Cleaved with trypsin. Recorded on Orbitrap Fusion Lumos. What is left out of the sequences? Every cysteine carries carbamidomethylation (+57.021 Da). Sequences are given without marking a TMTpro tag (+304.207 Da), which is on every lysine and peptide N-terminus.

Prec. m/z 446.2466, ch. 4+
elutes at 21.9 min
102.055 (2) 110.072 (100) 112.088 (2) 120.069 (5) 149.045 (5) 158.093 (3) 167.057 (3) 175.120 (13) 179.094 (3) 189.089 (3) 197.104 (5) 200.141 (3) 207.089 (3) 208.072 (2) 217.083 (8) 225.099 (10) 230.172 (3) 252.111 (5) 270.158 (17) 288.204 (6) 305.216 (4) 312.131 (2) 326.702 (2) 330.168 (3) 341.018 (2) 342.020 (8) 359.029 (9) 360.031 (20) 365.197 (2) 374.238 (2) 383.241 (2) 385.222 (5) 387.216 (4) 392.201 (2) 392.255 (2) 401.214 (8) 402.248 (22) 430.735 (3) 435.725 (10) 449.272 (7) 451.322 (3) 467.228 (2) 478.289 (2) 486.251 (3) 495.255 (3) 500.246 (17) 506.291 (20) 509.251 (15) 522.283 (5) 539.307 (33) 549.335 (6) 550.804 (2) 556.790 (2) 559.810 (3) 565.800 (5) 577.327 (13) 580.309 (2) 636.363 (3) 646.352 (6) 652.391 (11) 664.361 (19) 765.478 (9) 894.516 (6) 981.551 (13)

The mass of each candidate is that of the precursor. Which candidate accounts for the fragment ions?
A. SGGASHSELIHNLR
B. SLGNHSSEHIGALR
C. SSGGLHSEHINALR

Option A: SGGASHSELIHNLR.

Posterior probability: 0.99
Interpreted peaks:
102.055  immonium E
110.072  immonium H
112.088  immonium R-NH3
158.093  y1-NH3+
175.120  y1+
189.089  SE-CO internal
197.104  SH-CO internal
207.089  SH-H2O internal
217.083  SE internal
225.099  SH internal
252.111  HN internal
270.158  y4++
288.204  y2+
305.216  whole tag
312.131  SHS internal
326.702  y5++
330.168  SEL internal
365.197  IHN internal
383.241  y6++
385.222  y3-NH3+
401.214  b6++
402.248  y3+
435.725  b7-H2O++
449.272  b2+
467.228  HSEL internal
500.246  b8-H2O++
506.291  b3+
509.251  b8++
522.283  y4-NH3+
539.307  y4+
549.335  a4+
550.804  y9-H2O++
556.790  b9-H2O++
559.810  y9++
565.800  b9++
577.327  b4+
636.363  a5+
646.352  b5-H2O+
652.391  y5+
664.361  b5+
765.478  y6+
894.516  y7+
981.551  y8+